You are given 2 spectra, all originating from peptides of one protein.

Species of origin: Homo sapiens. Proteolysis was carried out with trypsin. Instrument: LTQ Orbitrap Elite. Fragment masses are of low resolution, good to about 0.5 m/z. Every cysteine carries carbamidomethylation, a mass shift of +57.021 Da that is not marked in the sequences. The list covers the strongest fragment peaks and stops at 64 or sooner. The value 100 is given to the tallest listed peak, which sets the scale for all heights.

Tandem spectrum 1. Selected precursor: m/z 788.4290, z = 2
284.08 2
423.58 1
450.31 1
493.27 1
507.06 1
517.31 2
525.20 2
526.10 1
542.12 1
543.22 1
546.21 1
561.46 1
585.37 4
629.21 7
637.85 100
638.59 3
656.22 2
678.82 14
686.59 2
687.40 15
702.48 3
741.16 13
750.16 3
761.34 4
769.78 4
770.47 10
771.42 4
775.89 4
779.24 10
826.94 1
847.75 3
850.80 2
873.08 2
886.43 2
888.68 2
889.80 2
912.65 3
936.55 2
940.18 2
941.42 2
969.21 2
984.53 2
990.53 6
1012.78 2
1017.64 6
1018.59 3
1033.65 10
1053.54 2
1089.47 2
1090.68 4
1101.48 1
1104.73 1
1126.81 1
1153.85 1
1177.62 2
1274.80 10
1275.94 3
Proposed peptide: TTVPSGPPMTAILER[Label:13C(6)]
Match probability: 99%
Close rivals: none
Annotation: b6-H2O (525.20), y12 2+ (637.85), y13-H2O 2+ or y13-NH3 2+ (678.82), y13 2+ (687.40), p-H2O 2+ (779.24), y9 (1033.65), y10 (1090.68), y12 (1274.80), y12 iso1 (1275.94)

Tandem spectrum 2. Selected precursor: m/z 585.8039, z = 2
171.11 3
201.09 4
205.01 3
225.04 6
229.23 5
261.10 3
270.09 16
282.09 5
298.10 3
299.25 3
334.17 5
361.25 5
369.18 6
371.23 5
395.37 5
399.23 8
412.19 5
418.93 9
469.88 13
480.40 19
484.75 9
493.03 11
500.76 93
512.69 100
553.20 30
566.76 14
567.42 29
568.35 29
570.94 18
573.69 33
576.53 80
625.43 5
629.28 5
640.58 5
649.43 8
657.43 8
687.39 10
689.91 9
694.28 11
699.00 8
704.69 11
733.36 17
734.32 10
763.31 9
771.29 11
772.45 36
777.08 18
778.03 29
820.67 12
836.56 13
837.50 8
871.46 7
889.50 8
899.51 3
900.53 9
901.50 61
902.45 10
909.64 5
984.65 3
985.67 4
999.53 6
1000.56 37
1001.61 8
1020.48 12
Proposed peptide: GLVEDDFLMK[Label:2H(4)]
Match probability: 99%
Close rivals: none
Annotation: b2 (171.11), b3 (270.09), y2 (282.09), a4 (371.23), y3 (395.37), b4 (399.23), y8 2+ (500.76), p-H2O 2+ (576.53), b6 (629.28), y5 (657.43), y6 (772.45), b8-H2O (871.46), b8 (889.50), y7 (901.50), y7 iso1 (902.45), y8 (1000.56), y8 iso1 (1001.61), b9 (1020.48)

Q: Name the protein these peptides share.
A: Myotubularin-related protein 5 (SBF1, O95248).